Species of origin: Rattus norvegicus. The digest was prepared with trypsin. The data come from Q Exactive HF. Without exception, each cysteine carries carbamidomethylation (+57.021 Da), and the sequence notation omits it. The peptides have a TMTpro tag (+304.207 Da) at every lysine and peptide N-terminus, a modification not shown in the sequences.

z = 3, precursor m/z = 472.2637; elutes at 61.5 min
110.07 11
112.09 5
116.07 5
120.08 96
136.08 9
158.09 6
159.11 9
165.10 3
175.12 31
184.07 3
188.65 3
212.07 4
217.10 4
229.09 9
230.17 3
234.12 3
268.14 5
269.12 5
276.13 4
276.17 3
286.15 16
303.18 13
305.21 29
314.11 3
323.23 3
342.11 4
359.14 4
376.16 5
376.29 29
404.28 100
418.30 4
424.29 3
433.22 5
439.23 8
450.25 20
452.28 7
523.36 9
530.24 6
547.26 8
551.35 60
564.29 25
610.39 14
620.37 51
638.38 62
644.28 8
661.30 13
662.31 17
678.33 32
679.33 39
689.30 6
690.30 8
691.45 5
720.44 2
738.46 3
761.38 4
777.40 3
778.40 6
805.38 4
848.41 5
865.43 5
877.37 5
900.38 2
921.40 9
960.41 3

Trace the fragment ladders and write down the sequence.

The uncharged mass of the precursor at m/z 472.2637 (3+) is 1413.769 Da.

y-ion series, C-terminus onward, starting at 19.018 (water plus a proton):
y1 175.12: +156.10 = R
y2 303.18: +128.06 = Q
y3 450.25: +147.07 = F
y4 564.29: +114.04 = N
y5 678.33: +114.04 = N
y6 777.40: +99.07 = V
Difference between MH+ and the last y ion: 637.38 = an open gap

b series, read from the N-terminus, beginning at a proton (1.007):
b1 404.28: +403.27 = V with the terminal +304.21
b2 551.35: +147.07 = F
b3 638.38: +87.03 = S

For the matched peptide, VFSVNNFQR, the calculated mass is 1413.769 Da.

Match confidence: 0.99
Fragment annotation: 175.12: y1, 303.18: y2, 450.25: y3, 564.29: y4, 678.33: y5, 777.40: y6, 404.28: b1, 551.35: b2, 638.38: b3, 158.09: y1-NH3, 286.15: y2-NH3, 433.22: y3-NH3, 547.26: y4-NH3, 661.30: y5-NH3, 620.37: b3-H2O, 376.29: a1, 523.36: a2, 610.39: a3, 229.09: NN internal, 276.13: FQ internal, 376.16: NNF internal, 112.09: imm(R-NH3), 120.08: imm(F), 305.21: cleaved tag